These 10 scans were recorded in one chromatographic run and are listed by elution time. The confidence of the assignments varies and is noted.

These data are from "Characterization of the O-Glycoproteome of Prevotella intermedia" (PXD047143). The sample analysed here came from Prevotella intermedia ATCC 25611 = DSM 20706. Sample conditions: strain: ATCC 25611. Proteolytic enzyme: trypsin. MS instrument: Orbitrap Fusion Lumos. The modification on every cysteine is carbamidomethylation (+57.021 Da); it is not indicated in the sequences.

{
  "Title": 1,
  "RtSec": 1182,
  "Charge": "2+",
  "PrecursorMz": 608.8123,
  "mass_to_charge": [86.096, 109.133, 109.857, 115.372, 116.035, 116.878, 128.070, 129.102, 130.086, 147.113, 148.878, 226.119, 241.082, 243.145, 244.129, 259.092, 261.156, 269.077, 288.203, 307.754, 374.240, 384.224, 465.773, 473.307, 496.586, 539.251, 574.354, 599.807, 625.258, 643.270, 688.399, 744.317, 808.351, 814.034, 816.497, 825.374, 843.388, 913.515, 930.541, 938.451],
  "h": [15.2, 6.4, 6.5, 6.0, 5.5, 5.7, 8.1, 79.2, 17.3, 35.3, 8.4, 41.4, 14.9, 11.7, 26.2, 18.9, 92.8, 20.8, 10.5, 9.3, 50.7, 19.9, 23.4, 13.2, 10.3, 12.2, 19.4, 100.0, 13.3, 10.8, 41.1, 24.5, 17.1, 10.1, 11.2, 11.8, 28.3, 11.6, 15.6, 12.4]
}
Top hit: (ac)-DENKNTVINK, 90%
Mods: acetylation on the N-terminus; Elemental formula: C50H85N15O20
Identified fragments:
* 147.113 = y1
* 261.156 = y2
* 374.240 = y3
* 473.307 = y4
* 574.354 = y5
* 688.399 = y6
* 816.497 = y7
* 930.541 = y8
* 465.773 = y8++
* 643.270 = b5
* 744.317 = b6
* 843.388 = b7
* 129.102 = y1-H2O
* 130.086 = y1-NH3
* 243.145 = y2-H2O
* 244.129 = y2-NH3
* 913.515 = y8-NH3
* 269.077 = b2-H2O
* 625.258 = b5-H2O
* 825.374 = b7-H2O
* 938.451 = b8-H2O
* 259.092 = a2
* 599.807 = precursor-H2O++
* 86.096 = immonium L/I

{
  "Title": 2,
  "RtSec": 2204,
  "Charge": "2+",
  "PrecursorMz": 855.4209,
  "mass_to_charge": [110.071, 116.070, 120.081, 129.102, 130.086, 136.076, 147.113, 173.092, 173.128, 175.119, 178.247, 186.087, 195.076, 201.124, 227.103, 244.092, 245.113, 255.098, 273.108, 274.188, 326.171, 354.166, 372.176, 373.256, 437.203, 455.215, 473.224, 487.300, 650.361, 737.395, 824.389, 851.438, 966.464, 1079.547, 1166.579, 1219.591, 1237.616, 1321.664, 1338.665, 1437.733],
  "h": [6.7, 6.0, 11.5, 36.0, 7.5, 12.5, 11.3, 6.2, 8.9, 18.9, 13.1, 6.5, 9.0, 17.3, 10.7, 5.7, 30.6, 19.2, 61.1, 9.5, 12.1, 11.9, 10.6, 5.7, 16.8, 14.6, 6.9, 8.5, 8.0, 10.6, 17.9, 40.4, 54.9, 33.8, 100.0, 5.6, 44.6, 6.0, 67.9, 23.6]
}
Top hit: E(me)EVTASIDNSYNVVR, 45%; alternatively EE(me)VTASIDNSYNVVR, 45%
The site of the modification is ambiguous.
Identified fragments under the best match:
* 175.119 = y1
* 274.188 = y2
* 373.256 = y3
* 487.300 = y4
* 650.361 = y5
* 737.395 = y6
* 851.438 = y7
* 966.464 = y8
* 1079.547 = y9
* 1166.579 = y10
* 1237.616 = y11
* 1338.665 = y12
* 1437.733 = y13
* 273.108 = b2
* 372.176 = b3
* 473.224 = b4
* 255.098 = b2-H2O
* 354.166 = b3-H2O
* 455.215 = b4-H2O
* 116.070 = a1
* 245.113 = a2
* 173.092 = int. TA
* 173.128 = int. VT-CO
* 201.124 = int. VT
* 136.076 = immonium Y

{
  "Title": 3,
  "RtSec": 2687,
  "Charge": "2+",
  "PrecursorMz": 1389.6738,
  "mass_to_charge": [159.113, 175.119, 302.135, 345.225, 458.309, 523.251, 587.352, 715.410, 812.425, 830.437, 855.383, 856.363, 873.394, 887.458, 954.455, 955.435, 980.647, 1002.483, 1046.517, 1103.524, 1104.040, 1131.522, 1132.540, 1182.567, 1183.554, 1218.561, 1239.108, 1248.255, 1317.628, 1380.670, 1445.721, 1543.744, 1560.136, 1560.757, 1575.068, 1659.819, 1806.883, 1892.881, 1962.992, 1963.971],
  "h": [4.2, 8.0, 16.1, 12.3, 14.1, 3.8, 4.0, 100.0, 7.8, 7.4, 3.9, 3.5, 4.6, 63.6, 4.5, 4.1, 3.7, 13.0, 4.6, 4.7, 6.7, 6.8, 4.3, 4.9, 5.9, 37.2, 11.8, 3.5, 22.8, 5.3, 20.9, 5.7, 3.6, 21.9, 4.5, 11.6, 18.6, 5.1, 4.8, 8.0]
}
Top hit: SVDLGTNEGVFVDKVSEDGN(deam)GAEIGLR, 99%
Mods: deamidation on N20; Elemental formula: C117H188N32O46
Identified fragments:
* 175.119 = y1
* 345.225 = y3
* 458.309 = y4
* 587.352 = y5
* 715.410 = y7
* 830.437 = y8
* 887.458 = y9
* 1002.483 = y10
* 1131.522 = y11
* 1218.561 = y12
* 1317.628 = y13
* 1445.721 = y14
* 1560.757 = y15
* 1659.819 = y16
* 1806.883 = y17
* 1962.992 = y19
* 1046.517 = y20++
* 1182.567 = y23++
* 1239.108 = y24++
* 302.135 = b3
* 873.394 = b9
* 812.425 = y8-H2O
* 855.383 = b9-H2O
* 856.363 = b9-NH3
* 954.455 = b10-H2O
* 955.435 = b10-NH3
* 159.113 = a2
* 1380.670 = precursor-H2O++

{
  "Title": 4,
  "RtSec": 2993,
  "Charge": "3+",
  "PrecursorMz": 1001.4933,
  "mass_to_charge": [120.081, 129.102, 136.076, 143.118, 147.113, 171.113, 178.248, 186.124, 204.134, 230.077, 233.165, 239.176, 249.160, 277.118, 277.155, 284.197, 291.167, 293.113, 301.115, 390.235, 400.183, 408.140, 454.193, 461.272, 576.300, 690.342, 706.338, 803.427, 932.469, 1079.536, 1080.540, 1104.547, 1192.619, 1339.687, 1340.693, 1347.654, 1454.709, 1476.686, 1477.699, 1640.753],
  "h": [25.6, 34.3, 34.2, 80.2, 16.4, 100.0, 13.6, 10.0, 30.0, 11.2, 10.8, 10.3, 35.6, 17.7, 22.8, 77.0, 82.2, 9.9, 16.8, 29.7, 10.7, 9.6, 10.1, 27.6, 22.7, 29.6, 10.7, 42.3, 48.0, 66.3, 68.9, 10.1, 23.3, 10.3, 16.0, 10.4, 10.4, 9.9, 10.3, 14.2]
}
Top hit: AVIYEDGKIDKDEADFLFELNN(deam)AVSGK via the M+1 peak, 80%; alternatively AVIYEDGKIDKDEADFLFELN(deam)NAVSGK via the M+1 peak, 10%
Identified fragments under the best match:
* 147.113 = y1
* 204.134 = y2
* 291.167 = y3
* 390.235 = y4
* 461.272 = y5
* 690.342 = y7
* 803.427 = y8
* 932.469 = y9
* 1079.536 = y10
* 1192.619 = y11
* 1339.687 = y12
* 1454.709 = y13
* 171.113 = b2
* 284.197 = b3
* 576.300 = b5
* 1104.547 = b10
* 129.102 = y1-H2O
* 186.124 = y2-H2O
* 143.118 = a2
* 230.077 = int. NN(deam)
* 249.160 = int. IY-CO
* 277.118 = int. FE
* 277.155 = int. IY
* 293.113 = int. YE
* 301.115 = int. NN(deam)A
* 400.183 = int. NN(deam)AV
* 408.140 = int. YED
* 120.081 = immonium F
* 136.076 = immonium Y
* 1080.540 = y10 iso1
* 1340.693 = y12 iso1

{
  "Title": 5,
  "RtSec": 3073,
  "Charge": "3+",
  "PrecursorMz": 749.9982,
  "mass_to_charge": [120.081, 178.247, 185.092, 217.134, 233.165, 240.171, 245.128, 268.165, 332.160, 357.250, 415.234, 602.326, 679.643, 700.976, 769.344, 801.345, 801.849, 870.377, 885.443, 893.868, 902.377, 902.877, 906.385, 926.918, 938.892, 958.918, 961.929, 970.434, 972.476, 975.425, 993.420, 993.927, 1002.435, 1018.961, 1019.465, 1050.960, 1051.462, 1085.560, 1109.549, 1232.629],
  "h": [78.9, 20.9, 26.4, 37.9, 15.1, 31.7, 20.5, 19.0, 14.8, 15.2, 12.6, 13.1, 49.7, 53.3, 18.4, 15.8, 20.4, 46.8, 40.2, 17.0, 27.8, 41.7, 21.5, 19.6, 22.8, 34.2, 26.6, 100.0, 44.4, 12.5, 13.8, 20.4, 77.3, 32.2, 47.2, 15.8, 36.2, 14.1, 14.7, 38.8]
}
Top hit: unassigned

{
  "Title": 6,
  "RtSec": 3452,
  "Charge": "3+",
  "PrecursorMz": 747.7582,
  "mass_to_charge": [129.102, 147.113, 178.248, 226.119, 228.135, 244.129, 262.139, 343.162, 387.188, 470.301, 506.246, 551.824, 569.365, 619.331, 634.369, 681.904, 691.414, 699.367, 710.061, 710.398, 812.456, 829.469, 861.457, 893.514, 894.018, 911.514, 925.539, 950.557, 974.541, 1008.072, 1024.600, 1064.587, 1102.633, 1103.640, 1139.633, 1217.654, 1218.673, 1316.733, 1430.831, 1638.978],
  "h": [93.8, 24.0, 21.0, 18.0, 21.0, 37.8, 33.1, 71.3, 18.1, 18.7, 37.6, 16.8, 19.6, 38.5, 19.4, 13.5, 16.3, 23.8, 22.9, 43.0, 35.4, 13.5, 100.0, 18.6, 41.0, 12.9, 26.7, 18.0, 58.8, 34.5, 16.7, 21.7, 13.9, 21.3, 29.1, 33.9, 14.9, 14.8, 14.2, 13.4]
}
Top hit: INDLKDLLVDKLLELTE(me)DK, 90%
Mods: methylation on E17; Elemental formula: C100H173N23O34
Identified fragments:
* 147.113 = y1
* 262.139 = y2
* 506.246 = y4
* 619.331 = y5
* 861.457 = y7
* 974.541 = y8
* 1102.633 = y9
* 551.824 = y9++
* 1217.654 = y10
* 1316.733 = y11
* 829.469 = y14++
* 893.514 = y15++
* 1064.587 = y18++
* 710.061 = y18+++
* 228.135 = b2
* 343.162 = b3
* 699.367 = b6
* 812.456 = b7
* 925.539 = b8
* 1024.600 = b9
* 1139.633 = b10
* 634.369 = b11++
* 129.102 = y1-H2O
* 244.129 = y2-H2O
* 387.188 = y3-H2O
* 681.904 = b12-H2O++
* 470.301 = int. LKDL
* 710.398 = y18+++ iso1

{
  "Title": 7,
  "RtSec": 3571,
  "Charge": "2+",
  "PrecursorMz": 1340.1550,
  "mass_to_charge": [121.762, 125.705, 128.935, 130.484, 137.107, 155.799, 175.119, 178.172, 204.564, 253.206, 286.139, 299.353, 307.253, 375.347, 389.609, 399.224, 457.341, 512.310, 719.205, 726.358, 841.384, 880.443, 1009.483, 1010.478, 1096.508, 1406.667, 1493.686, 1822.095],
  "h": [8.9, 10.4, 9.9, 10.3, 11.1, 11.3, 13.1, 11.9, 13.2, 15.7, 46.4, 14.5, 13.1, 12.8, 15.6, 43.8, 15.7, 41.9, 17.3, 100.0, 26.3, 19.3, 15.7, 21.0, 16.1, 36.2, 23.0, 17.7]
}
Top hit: DGIILLFGNNESPVNSPAN(deam)GYSPFR, 90%
Mods: deamidation on N19; Elemental formula: C120H179N31O39
Identified fragments:
* 175.119 = y1
* 726.358 = y6
* 841.384 = y7
* 1009.483 = y9
* 1096.508 = y10
* 1406.667 = y13
* 1493.686 = y14
* 286.139 = b3
* 399.224 = b4
* 512.310 = b5

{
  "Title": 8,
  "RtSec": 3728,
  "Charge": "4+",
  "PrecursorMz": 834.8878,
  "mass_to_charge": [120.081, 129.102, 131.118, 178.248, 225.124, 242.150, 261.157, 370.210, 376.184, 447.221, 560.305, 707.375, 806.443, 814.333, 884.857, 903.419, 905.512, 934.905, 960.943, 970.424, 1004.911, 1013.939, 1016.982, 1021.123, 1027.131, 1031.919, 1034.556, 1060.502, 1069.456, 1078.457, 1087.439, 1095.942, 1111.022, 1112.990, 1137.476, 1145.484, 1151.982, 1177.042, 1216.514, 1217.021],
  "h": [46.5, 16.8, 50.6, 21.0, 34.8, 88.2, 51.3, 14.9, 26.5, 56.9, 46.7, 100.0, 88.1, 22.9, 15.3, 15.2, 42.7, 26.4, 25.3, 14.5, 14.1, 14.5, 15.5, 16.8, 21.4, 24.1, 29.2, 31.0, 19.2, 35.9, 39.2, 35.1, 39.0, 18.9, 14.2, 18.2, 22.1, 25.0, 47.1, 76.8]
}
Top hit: LQQGDGGSLEMTSLNLADASEFEVVFLADNK with a calcium ion in place of two protons (+37.947 Da); the site is not settled, 40%
Identified fragments:
* 261.157 = y2
* 376.184 = y3
* 447.221 = y4
* 560.305 = y5
* 707.375 = y6
* 806.443 = y7
* 905.512 = y8
* 1034.556 = y9
* 903.419 = y16++
* 1016.982 = y18++
* 1060.502 = y19++
* 1111.022 = y20++
* 242.150 = b2
* 370.210 = b3
* 129.102 = y1-H2O
* 225.124 = b2-NH3
* 120.081 = immonium F

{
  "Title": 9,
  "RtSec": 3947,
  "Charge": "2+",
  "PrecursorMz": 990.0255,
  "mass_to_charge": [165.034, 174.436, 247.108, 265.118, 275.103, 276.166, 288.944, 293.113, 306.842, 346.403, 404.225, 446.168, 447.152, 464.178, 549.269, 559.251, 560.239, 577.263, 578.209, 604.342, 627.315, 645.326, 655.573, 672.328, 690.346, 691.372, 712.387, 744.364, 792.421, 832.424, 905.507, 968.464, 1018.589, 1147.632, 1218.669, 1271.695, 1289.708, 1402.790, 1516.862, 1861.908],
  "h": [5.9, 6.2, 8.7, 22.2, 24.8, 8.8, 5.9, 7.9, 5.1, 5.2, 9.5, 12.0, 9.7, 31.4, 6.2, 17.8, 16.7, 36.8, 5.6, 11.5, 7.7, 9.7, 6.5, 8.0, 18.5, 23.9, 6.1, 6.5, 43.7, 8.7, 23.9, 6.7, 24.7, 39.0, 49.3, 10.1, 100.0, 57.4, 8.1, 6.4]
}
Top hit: (ac)-SYGNLLAAELLTSSLQTR, 55%
Identified fragments:
* 276.166 = y2
* 404.225 = y3
* 604.342 = y5
* 691.372 = y6
* 792.421 = y7
* 905.507 = y8
* 1018.589 = y9
* 1147.632 = y10
* 1218.669 = y11
* 1289.708 = y12
* 1402.790 = y13
* 293.113 = b2
* 464.178 = b4
* 577.263 = b5
* 690.346 = b6
* 832.424 = b8
* 1271.695 = y12-H2O
* 275.103 = b2-H2O
* 446.168 = b4-H2O
* 447.152 = b4-NH3
* 559.251 = b5-H2O
* 560.239 = b5-NH3
* 744.364 = b7-NH3
* 265.118 = a2
* 549.269 = a5

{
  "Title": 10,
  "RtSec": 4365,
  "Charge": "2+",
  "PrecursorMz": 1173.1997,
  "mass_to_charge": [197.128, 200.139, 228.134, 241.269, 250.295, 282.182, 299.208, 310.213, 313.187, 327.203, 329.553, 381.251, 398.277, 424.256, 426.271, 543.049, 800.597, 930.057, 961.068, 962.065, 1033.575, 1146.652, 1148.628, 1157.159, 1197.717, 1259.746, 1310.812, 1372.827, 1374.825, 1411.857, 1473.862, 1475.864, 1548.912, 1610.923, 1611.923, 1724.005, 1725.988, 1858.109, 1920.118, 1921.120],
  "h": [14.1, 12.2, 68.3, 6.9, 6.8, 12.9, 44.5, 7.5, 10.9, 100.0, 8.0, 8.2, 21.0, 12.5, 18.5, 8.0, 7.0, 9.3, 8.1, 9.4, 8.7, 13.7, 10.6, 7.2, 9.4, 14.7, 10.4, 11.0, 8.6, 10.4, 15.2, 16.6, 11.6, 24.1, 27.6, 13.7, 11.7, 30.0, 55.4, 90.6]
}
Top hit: GGIVVPVIHTLLLTVLAMSIE(me)R, 35%
Identified fragments:
* 1033.575 = y9
* 1146.652 = y10
* 1259.746 = y11
* 1372.827 = y12
* 1473.862 = y13
* 1610.923 = y14
* 1724.005 = y15
* 1920.118 = y17
* 228.134 = b3
* 327.203 = b4
* 426.271 = b5
* 200.139 = a3
* 299.208 = a4
* 398.277 = a5
* 197.128 = int. VP
* 310.213 = int. PVI
* 1611.923 = y14 iso1
* 1921.120 = y17 iso1